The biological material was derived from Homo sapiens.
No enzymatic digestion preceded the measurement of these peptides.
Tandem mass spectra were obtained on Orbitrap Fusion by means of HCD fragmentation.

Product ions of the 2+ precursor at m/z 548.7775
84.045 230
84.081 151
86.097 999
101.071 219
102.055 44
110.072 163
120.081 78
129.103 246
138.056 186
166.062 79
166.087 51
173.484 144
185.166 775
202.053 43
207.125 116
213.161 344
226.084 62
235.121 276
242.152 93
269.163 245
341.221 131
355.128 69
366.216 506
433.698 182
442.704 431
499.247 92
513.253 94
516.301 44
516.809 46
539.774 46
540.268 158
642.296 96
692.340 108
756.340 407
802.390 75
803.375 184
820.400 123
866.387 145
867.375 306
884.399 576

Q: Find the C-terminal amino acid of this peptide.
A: It is leucine or isoleucine (L/I).

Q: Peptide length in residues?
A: Number of residues: 9.

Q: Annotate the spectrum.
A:
269.163 → y2 +HI
366.216 → y3 +P
513.253 → y4 +M[Oxidation]
642.296 → y5 +E
756.340 → y6 +N
884.399 → y7 +Q
442.704 → y7++
499.247 → y8++ +I
213.161 → b2 +VI
341.221 → b3 +Q
692.340 → y6-CH4SO
820.400 → y7-CH4SO
866.387 → y7-H2O
867.375 → y7-NH3
433.698 → y7-H2O++
185.166 → a2
539.774 → precursor-H2O++
540.268 → precursor-NH3++
207.125 → int PH-CO
235.121 → int PH
242.152 → int IQ
84.045 → imm. E-H2O
86.097 → imm. L/I
101.071 → imm. Q
102.055 → imm. E
110.072 → imm. H

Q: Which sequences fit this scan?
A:
1. VIQNEM[Oxidation]PHI: 99%

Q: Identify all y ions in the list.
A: y2, y3, y4, y5, y6, y7 and y8.